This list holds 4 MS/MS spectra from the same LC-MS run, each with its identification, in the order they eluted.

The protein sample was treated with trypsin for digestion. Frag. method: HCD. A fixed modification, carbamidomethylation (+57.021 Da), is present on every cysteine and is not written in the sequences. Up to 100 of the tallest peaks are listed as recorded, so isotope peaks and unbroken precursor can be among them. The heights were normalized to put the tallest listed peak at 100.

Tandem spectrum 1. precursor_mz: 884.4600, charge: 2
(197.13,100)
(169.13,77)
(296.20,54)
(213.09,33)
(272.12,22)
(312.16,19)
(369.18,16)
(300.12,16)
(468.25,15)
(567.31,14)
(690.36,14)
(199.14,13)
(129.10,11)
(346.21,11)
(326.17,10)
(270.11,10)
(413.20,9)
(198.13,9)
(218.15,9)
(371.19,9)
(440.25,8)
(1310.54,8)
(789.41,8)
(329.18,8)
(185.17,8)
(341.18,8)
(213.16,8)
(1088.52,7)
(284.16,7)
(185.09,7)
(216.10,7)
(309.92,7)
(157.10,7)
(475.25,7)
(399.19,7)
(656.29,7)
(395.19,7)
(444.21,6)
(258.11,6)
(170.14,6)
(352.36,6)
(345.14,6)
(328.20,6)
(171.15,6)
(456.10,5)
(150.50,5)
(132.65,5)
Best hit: VGDPVVISPDVTNEQAK (very high, 99%)
Modifications: none | Matched intensity: 44% | Order taken from the database: V1-G2, S8-D10, V11-N13, A16-K17
Identified fragments: 129.10 (a2) | 157.10 (b2) | 218.15 (y2) | 270.11 (GDP internal) | 272.12 (b3) | 296.20 (PVV internal) | 300.12 (SPD internal) | 312.16 (DPV internal) | 328.20 (y3-H2O) | 329.18 (y3-NH3) | 341.18 (a4) | 345.14 (TNE internal) | 346.21 (y3) | 369.18 (b4) | 399.19 (SPDV internal) | 413.20 (ISPD internal) | 440.25 (a5) | 444.21 (y8-NH3++) | 468.25 (b5) | 475.25 (y4) | 567.31 (b6) | 656.29 (PDVTNE internal) | 789.41 (y7) | 1088.52 (y10)

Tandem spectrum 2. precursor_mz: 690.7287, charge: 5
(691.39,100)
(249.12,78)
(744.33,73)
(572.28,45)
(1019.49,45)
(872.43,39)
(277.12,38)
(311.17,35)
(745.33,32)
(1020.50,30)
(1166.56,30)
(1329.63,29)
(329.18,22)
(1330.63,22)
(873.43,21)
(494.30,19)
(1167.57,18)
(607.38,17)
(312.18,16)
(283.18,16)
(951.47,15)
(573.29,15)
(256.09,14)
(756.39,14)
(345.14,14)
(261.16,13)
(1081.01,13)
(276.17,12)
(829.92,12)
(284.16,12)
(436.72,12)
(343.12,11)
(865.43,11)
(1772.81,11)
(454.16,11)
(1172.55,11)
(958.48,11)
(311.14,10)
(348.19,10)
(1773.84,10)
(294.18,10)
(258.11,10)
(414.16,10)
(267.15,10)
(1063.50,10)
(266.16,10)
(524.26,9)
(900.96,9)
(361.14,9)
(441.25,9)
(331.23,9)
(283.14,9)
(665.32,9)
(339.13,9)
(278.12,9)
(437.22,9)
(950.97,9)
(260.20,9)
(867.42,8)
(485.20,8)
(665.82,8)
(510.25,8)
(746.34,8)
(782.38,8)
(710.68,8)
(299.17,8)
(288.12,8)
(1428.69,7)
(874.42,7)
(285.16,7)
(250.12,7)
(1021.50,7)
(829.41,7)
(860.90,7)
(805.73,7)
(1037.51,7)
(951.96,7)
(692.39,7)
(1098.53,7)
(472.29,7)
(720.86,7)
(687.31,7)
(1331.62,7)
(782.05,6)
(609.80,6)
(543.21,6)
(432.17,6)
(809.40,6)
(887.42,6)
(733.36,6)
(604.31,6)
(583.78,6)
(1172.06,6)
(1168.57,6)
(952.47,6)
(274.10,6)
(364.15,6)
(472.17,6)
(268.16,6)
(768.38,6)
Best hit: NTIFESGTDAAFASHKTNEVYFFKGDYYAR (very high, 99%)
Modifications: none | Matched intensity: 45% | Order taken from the database: N1-I3, F4-A11, A13-H15, K16-E19, Y27-R30
Identified fragments: 256.09 (ESG-H2O internal) | 258.11 (DAA internal) | 274.10 (ESG internal) | 288.12 (TDA internal) | 311.17 (b3-H2O) | 329.18 (b3) | 345.14 (TNE internal) | 361.14 (SGTD internal) | 364.15 (FES internal) | 436.72 (y7++) | 437.22 (y7++ isotope) | 510.25 (y8++) | 572.28 (y4) | 573.29 (y4 isotope) | 583.78 (y9++) | 665.32 (y10++) | 665.82 (y10++ isotope) | 687.31 (y5) | 744.33 (y6) | 745.33 (y6 isotope) | 872.43 (y7) | 873.43 (y7 isotope) | 950.97 (y15++) | 951.47 (y15++ isotope) | 1019.49 (y8) | 1020.50 (y8 isotope) | 1021.50 (y8 2nd isotope) | 1098.53 (y18++) | 1166.56 (y9) | 1167.57 (y9 isotope) | 1168.57 (y9 2nd isotope) | 1172.06 (y19++) | 1329.63 (y10) | 1330.63 (y10 isotope) | 1331.62 (y10 2nd isotope) | 1428.69 (y11)

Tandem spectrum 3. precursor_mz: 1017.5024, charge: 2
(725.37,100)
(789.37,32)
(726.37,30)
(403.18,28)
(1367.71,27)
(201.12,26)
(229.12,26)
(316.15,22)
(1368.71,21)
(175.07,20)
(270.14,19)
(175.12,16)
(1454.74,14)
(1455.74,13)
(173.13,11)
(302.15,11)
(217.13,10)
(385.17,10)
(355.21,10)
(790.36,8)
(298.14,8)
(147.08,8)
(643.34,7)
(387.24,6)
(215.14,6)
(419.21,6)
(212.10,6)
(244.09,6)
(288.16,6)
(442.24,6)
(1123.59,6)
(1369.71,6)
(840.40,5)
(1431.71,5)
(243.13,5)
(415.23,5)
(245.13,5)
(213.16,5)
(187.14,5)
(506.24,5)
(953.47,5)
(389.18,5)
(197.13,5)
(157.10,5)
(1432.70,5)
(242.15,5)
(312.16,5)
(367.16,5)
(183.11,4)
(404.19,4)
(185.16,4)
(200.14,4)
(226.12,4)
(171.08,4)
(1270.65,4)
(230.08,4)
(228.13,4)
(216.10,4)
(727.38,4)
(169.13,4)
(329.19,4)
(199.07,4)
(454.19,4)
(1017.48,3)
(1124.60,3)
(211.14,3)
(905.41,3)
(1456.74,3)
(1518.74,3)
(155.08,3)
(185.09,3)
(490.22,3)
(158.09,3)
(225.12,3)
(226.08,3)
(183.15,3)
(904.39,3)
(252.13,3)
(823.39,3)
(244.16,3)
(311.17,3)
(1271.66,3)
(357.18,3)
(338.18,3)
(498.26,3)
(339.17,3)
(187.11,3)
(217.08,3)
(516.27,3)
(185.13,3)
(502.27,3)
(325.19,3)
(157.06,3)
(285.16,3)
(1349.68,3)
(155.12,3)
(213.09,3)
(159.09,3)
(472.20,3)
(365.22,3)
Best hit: SSIDISPFGLLDPWSPM(ox)R (very high, 99%)
Modifications: oxidation on M17 | Matched intensity: 64% | Order taken from the database: P7-L11, P13-W14, P16-M17
Identified fragments: 147.08 (a2) | 157.06 (b2-H2O) | 158.09 (y1-NH3) | 159.09 (immonium W) | 175.07 (b2) | 175.12 (y1) | 270.14 (b3-H2O) | 288.16 (b3) | 298.14 (SID-H2O internal) | 302.15 (PFG internal) | 316.15 (SID internal) | 355.21 (y3-CH4SO) | 385.17 (b4-H2O) | 389.18 (SPFG internal) | 403.18 (b4) | 404.19 (b4 isotope) | 415.23 (PFGL internal) | 419.21 (y3) | 442.24 (y4-CH4SO) | 498.26 (b5-H2O) | 506.24 (y4) | 516.27 (b5) | 643.34 (PFGLLD internal) | 725.37 (y6-CH4SO) | 726.37 (y6-CH4SO isotope) | 727.38 (y6-CH4SO 2nd isotope) | 789.37 (y6) | 840.40 (y7-CH4SO) | 904.39 (y7) | 1123.59 (y10-CH4SO) | 1124.60 (y10-CH4SO isotope) | 1270.65 (y11-CH4SO) | 1271.66 (y11-CH4SO isotope) | 1367.71 (y12-CH4SO) | 1368.71 (y12-CH4SO isotope) | 1369.71 (y12-CH4SO 2nd isotope) | 1431.71 (y12) | 1432.70 (y12 isotope) | 1454.74 (y13-CH4SO) | 1455.74 (y13-CH4SO isotope) | 1456.74 (y13-CH4SO 2nd isotope) | 1518.74 (y13)

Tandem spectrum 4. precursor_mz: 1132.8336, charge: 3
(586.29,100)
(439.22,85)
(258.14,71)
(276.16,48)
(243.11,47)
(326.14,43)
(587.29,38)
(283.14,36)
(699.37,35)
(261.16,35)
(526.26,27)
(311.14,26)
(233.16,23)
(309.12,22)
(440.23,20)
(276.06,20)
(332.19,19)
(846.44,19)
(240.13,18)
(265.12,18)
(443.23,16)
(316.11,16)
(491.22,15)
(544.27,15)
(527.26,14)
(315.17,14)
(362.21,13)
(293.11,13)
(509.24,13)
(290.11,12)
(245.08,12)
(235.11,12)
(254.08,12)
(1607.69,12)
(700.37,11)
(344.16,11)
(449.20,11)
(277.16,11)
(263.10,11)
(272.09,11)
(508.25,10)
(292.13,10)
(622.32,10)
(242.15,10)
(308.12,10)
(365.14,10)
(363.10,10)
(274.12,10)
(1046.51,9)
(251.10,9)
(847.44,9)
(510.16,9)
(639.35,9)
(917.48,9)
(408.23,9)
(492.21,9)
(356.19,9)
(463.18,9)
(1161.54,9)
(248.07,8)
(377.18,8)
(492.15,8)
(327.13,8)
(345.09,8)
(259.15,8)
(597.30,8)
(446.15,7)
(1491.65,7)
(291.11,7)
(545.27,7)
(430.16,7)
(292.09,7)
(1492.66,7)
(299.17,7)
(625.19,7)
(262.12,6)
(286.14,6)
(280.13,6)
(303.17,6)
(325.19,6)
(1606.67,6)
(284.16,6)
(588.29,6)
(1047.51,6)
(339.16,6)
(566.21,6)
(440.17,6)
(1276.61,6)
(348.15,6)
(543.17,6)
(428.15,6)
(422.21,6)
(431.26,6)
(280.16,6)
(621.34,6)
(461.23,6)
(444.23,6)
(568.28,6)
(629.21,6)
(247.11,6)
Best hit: SLNQTIFGSYGIDCSFDTDNDEAFIFYEK (very high, 99%)
Modifications: only the fixed ones | Matched intensity: 57% | Order taken from the database: S1-N3, I6-F16, T18-N20, E28-K29
Identified fragments: 258.14 (y2-H2O) | 259.15 (y2-H2O isotope) | 274.12 (FGS-H2O internal) | 276.16 (y2) | 277.16 (y2 isotope) | 286.14 (GID internal) | 290.11 (GSY-H2O internal) | 292.13 (FGS internal) | 308.12 (GSY internal) | 315.17 (b3) | 316.11 (DEA internal) | 326.14 (NQT-H2O internal) | 332.19 (AFI internal) | 344.16 (NQT internal) | 345.09 (DCS-H2O internal) | 348.15 (EAF internal) | 356.19 (LNQ internal) | 362.21 (TIF internal) | 363.10 (DCS internal) | 365.14 (GSYG internal) | 408.23 (FIF internal) | 430.16 (NDEA internal) | 439.22 (y3) | 443.23 (b4) | 444.23 (b4 isotope) | 446.15 (DTDN internal) | 449.20 (YGID internal) | 463.18 (DEAF internal) | 526.26 (b5-H2O) | 544.27 (b5) | 545.27 (b5 isotope) | 568.28 (y4-H2O) | 586.29 (y4) | 587.29 (y4 isotope) | 588.29 (y4 2nd isotope) | 639.35 (b6-H2O) | 699.37 (y5) | 700.37 (y5 isotope) | 846.44 (y6) | 847.44 (y6 isotope) | 917.48 (y7) | 1046.51 (y8) | 1161.54 (y9) | 1491.65 (y12) | 1492.66 (y12 isotope) | 1606.67 (y13)